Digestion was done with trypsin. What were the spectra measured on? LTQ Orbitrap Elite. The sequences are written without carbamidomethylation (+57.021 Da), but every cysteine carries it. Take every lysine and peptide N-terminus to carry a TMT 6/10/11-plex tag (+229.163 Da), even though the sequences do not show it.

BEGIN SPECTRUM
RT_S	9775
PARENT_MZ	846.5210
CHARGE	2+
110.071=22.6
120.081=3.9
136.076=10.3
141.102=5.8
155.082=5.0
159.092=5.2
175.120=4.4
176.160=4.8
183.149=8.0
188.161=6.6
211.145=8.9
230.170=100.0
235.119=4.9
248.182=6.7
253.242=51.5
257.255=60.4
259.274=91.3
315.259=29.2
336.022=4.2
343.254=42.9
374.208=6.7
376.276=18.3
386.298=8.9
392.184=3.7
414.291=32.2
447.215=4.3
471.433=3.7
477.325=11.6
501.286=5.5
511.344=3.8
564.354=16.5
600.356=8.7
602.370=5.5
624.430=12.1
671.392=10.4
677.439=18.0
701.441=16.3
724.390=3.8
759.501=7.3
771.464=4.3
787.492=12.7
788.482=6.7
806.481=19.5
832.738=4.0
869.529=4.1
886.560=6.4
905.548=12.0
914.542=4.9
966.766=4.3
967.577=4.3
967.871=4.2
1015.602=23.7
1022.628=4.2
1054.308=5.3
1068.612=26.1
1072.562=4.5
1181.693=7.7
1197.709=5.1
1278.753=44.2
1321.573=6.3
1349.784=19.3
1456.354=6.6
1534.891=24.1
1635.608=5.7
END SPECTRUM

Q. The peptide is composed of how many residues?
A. The peptide is 11 residues long.

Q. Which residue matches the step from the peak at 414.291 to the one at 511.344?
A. A gap of 97.053 fits proline (P), residue mass 97.053.

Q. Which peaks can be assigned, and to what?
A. y1 (376.276); y2 (477.325); y3 (564.354); y4 (677.439); y5 (806.481); y6 (905.548); y7 (1068.612); y8 (1181.693); y9 (1278.753); y10 (1349.784); b1 (343.254); b2 (414.291); b3 (511.344); b4 (624.430); b5 (787.492); b6 (886.560); b7 (1015.602); b9-H2O (1197.709); a1 (315.259); a2 (386.298); a5 (759.501); int(PI-CO) (183.149); int(PI) (211.145); int(PIY) (374.208); int(YVE) (392.184); Imm-Y (136.076); tag ion (230.170)

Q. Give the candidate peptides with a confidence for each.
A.
- IAPIYVELSTK (99%)